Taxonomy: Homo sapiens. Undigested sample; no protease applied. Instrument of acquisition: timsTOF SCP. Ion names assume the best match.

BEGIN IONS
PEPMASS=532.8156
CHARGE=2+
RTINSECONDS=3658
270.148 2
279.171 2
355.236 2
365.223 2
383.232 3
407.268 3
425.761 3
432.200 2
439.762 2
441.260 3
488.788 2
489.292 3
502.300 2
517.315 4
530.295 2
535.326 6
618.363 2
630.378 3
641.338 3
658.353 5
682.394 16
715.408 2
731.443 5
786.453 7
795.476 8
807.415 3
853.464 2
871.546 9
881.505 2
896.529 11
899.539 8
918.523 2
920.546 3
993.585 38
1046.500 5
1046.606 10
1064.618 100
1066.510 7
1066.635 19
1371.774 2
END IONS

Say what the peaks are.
{"y2": 279.171, "y3": 407.268, "y4": 535.326, "y5": 682.394, "y6": 795.476, "y7": 896.529, "y8": 993.585, "b3": 270.148, "b4": 383.232, "b5": 530.295, "b6": 658.353, "b7": 786.453, "b8": 899.539, "y4-H2O": 517.315, "y7-H2O++": 439.762, "y8-NH3++": 488.788, "b4-H2O": 365.223, "b6-NH3": 641.338, "b8-H2O++": 441.260, "a4": 355.236, "a5": 502.300, "a8": 871.546, "parent": 1064.618, "PTLFQK internal": 715.408}

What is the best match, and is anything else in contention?
#1 APTLFQKLF, 99%

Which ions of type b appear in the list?
b3, b4, b5, b6, b7 and b8.

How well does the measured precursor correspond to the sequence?
Computed m/z 532.8106, giving +9.4 ppm error.